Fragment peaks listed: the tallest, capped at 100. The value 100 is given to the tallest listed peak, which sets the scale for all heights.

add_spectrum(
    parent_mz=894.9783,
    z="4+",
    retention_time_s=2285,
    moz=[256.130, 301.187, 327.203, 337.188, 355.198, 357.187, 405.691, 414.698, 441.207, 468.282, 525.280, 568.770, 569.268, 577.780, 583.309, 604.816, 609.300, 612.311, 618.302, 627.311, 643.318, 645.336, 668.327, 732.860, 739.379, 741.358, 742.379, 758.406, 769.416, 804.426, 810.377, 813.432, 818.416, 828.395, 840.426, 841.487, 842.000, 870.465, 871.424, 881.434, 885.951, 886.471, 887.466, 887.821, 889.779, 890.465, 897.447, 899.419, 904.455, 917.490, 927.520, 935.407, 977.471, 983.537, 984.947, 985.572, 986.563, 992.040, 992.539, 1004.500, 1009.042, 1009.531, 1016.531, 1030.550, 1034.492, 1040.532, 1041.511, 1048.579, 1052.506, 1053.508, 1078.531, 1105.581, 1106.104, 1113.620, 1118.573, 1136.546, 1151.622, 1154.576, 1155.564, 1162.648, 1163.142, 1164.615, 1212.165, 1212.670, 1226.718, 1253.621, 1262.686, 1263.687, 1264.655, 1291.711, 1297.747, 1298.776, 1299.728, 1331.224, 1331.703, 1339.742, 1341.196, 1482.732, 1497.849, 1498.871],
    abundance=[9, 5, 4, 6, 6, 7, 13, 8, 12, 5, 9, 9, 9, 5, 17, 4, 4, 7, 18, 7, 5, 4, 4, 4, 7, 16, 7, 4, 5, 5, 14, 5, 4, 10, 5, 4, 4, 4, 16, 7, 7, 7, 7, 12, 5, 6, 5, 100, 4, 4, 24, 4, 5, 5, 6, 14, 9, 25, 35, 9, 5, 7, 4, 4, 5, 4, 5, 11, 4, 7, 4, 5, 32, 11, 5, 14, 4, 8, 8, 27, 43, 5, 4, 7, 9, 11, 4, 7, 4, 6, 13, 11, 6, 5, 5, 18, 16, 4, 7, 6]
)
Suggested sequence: RAEPASESAPGTVLDIEGDALTVALQGGDLTLKGPK, high
Modified residues: none; Calculated mass: 3575.8683 Da; Intensity explained: 68%; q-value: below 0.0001; Organism: Myxococcus xanthus; Measured neutral mass: 3575.884 Da
Fragment annotation:
256.130 int(PAS)
301.187 y3
355.198 int(PGTV)
357.187 b3
405.691 b8-H2O++
414.698 b8++
441.207 b9-H2O++
468.282 int(PGTVL)
525.280 b5
568.770 b12-H2O++
569.268 b12-NH3++
577.780 b12++
583.309 int(PGTVLD)
612.311 b6
618.302 b13-H2O++
627.311 b13++
732.860 b15-NH3++
741.358 b7
810.377 b8-H2O
828.395 b8
841.487 y17++
871.424 a9
890.465 p-H2O++++
899.419 b9
927.520 y19++
983.537 y20-NH3++
985.572 y10
992.040 y20++
992.539 y20++ isotope
1040.532 b21++
1048.579 y21++
1053.508 b11
1106.104 y22++
1113.620 y11
1136.546 b12-H2O
1162.648 y23++
1163.142 y23++ isotope
1212.165 y24++
1212.670 y24++ isotope
1226.718 y12
1253.621 b13
1262.686 y25++
1297.747 y13
1331.224 y27-NH3++
1339.742 y27++
1497.849 y15

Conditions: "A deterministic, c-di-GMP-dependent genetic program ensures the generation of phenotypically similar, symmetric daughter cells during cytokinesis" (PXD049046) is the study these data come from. The sample originates from Myxococcus xanthus. Sample conditions: material: cells; treatment: biotin 100 µM and cephalexin 35 µg/ml; time: 4 h; medium: 1% CTT liquid medium; extract: streptavidin enrichment of biotinylated proteins, on-bead tryptic digest. Protease: trypsin. Mass spectrometer Orbitrap Exploris 480, fragmentation HCD.